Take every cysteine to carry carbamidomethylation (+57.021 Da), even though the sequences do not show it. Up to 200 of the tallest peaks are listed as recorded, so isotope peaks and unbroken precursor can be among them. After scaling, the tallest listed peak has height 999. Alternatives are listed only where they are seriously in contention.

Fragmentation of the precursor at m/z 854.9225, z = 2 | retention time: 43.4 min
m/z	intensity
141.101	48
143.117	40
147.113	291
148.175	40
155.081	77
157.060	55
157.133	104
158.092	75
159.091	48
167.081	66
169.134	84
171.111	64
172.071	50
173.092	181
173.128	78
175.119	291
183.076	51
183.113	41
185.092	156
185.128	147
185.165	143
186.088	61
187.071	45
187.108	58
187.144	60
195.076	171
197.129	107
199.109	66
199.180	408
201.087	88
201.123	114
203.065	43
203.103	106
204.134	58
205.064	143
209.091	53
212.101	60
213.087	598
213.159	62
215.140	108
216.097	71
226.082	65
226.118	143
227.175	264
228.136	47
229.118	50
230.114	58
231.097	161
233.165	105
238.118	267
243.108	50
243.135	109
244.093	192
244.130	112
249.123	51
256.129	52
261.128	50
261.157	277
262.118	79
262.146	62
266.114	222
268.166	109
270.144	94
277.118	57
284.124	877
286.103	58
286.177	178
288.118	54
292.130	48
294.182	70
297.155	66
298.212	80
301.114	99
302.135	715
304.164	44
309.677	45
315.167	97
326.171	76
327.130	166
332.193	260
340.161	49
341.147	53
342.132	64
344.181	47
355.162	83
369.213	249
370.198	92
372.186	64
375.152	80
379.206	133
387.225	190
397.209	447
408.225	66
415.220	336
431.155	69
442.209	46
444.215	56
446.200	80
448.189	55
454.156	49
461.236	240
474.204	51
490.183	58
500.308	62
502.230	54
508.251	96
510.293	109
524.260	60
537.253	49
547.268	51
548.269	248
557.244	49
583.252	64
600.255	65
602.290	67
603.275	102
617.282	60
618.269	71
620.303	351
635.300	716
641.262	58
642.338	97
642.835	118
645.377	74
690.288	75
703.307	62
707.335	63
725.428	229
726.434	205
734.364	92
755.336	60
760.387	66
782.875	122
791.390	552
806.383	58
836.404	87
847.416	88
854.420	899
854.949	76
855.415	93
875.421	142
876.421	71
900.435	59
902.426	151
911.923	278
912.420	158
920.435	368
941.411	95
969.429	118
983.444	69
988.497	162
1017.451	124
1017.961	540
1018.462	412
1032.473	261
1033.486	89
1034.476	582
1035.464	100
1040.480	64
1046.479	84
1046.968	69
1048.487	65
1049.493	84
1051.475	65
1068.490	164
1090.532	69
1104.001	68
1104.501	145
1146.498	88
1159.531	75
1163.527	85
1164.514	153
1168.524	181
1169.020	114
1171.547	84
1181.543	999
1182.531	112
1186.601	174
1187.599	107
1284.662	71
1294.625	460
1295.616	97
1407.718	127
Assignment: ETALLFNEGVSSEANK
Chance of being right: 0.99
Formula: C73H117N19O28
Monoisotopic mass: 1707.8315 Da
Precursor error: -0.6 ppm
Matched intensity: 47%
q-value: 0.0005
Measured neutral mass: 1707.830 Da
Residues the ladder does not order: E1-T2
Ion assignments: 1181.54 (y11+); 284.12 (b3-H2O+); 635.30 (y6+); 302.14 (b3+); 213.09 (b2-H2O+); 1034.48 (y10+); 791.39 (y8+); 1294.63 (y12+); 397.21 (b4-H2O+); 199.18 (internal LL-CO); 920.44 (y9+); 415.22 (b4+); 147.11 (y1+); 261.16 (y2+); 227.18 (internal LL); 332.19 (y3+); 548.27 (y5+); 461.24 (y4+); 244.09 (internal NE); 387.23 (a4+); 173.09 (internal TA); 286.18 (internal TAL); 231.10 (b2+); 1164.51 (y11-NH3+); 902.43 (y9-H2O+); 185.13 (internal AL); 1407.72 (y13+); 1017.45 (y10-NH3+); 244.13 (y2-NH3+); 510.29 (b5-H2O+); 268.17 (internal TAL-H2O); 203.10 (a2+); 157.13 (internal AL-CO); 301.11 (internal NEG); 315.17 (y3-NH3+); 734.36 (y7+); 201.09 (internal EA); 1163.53 (y11-H2O+); 375.15 (internal SSEA); 298.21 (internal ALL); 262.12 (internal FN); 155.08 (internal TA-H2O); 158.09 (internal AN-CO); 216.10 (internal NE-CO); 618.27 (y6-NH3+); 226.08 (internal NE-H2O); 186.09 (internal AN); 187.11 (internal VS); 444.22 (y4-NH3+); 288.12 (internal SEA); 183.08 (internal EA-H2O); 187.07 (internal EG)

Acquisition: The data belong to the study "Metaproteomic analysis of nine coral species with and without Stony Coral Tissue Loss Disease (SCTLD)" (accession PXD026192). Experimental condition: organism: Meandrina meandrites; material: coral nubbin (tissue with skeleton). enzyme=trypsin. The mass spectrometer used for acquisition was Orbitrap Fusion Lumos.